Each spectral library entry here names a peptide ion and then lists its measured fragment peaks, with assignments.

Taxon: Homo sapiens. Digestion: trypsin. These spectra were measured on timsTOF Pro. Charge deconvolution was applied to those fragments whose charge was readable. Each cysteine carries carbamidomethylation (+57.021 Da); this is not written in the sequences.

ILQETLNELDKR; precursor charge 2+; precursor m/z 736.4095
1471.811 | 999 [p]
774.408 | 868 [y6]
1228.615 | 778 [y10-NH3]
1245.640 | 523 [y10]
988.540 | 414 [y8]
1118.589 | 305 [y9 iso1]
303.209 | 248 [y2]
887.484 | 231 [y7]
1117.577 | 230 [y9]
1359.718 | 212
418.238 | 201 [y3]
925.440 | 188
989.558 | 180
531.329 | 150 [y4]
610.404 | 149
1073.539 | 149
662.347 | 142
870.477 | 132 [y7-NH3]
679.873 | 130 [y11++]
436.209 | 127
888.500 | 124
704.725 | 123
679.469 | 117
727.904 | 116 [p-NH3++]
355.230 | 115 [b3]
718.314 | 110
484.275 | 109 [b4]
671.359 | 92 [y11-NH3++]
916.490 | 91
670.424 | 87
559.293 | 86 [y9++]
604.644 | 85
525.274 | 84
628.824 | 79
580.202 | 78
433.172 | 76
617.784 | 76
738.355 | 72
496.250 | 69
225.119 | 68
539.322 | 68
241.080 | 68
345.178 | 67
641.381 | 66
372.132 | 66
924.455 | 65 [b8-NH3]
419.193 | 64
612.350 | 64
981.456 | 62
382.152 | 58
971.513 | 57 [y8-NH3]
599.307 | 55
409.205 | 55
952.537 | 54
606.315 | 53
779.446 | 52
789.410 | 52
457.263 | 52
1010.557 | 52
483.227 | 51
454.225 | 46
1037.546 | 45 [b9-NH3]
877.482 | 43
540.293 | 41
ID confidence: very strong, 99%